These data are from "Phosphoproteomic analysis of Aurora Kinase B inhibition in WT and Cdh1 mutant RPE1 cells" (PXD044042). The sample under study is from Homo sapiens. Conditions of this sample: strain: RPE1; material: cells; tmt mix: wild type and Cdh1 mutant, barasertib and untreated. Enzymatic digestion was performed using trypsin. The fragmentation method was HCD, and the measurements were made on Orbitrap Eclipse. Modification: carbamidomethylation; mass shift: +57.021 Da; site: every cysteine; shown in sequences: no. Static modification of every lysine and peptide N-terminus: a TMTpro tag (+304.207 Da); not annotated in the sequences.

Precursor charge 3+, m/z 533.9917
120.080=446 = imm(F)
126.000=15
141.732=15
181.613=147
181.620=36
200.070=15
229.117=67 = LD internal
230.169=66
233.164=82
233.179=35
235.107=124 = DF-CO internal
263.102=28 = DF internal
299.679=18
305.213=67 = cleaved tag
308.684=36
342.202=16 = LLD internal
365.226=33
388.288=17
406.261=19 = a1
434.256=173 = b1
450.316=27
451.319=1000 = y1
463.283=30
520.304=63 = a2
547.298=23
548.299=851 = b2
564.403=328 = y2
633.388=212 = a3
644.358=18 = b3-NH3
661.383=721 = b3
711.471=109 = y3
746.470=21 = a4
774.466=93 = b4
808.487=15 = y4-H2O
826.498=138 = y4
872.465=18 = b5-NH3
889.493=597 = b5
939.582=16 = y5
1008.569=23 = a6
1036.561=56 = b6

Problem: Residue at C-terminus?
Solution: K = lysine.

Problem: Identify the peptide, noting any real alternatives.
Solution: ENLLDFIK
Probability correct: 99%
Next best: nothing close

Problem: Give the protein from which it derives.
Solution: Protein disulfide-isomerase (P4HB, P07237), residues 223 to 230.

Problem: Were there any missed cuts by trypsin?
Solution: None.